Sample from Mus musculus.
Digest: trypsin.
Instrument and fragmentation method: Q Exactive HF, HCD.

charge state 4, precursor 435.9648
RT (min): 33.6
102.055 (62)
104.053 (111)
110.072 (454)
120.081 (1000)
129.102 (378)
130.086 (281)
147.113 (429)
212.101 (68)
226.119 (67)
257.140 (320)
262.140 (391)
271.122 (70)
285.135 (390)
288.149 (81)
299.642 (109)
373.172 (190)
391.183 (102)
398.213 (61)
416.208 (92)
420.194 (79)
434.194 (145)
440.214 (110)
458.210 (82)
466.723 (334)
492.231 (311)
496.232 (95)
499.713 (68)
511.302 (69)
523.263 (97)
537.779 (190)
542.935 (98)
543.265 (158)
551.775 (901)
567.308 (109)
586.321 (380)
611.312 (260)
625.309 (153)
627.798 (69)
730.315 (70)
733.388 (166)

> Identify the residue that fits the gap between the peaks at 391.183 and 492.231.
Here the gap is 101.048, a match for threonine (T) with its residue mass of 101.048.

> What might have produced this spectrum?
MRQASSRDLGFTEDK, probability 99%

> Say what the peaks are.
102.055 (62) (imm. E)
104.053 (111) (imm. M)
110.072 (454) (n/a)
120.081 (1000) (imm. F)
129.102 (378) (y1-H2O)
130.086 (281) (y1-NH3)
147.113 (429) (y1)
212.101 (68) (n/a)
226.119 (67) (n/a)
257.140 (320) (n/a)
262.140 (391) (y2)
271.122 (70) (b2-NH3)
285.135 (390) (n/a)
288.149 (81) (b2)
299.642 (109) (n/a)
373.172 (190) (y3-H2O)
391.183 (102) (y3)
398.213 (61) (n/a)
416.208 (92) (b3)
420.194 (79) (n/a)
434.194 (145) (n/a)
440.214 (110) (n/a)
458.210 (82) (b8-NH3^2+)
466.723 (334) (b8^2+)
492.231 (311) (y4)
496.232 (95) (n/a)
499.713 (68) (n/a)
511.302 (69) (n/a)
523.263 (97) (b9^2+)
537.779 (190) (n/a)
542.935 (98) (n/a)
543.265 (158) (b10-NH3^2+)
551.775 (901) (b10^2+)
567.308 (109) (n/a)
586.321 (380) (n/a)
611.312 (260) (n/a)
625.309 (153) (b11^2+)
627.798 (69) (y11^2+)
730.315 (70) (n/a)
733.388 (166) (n/a)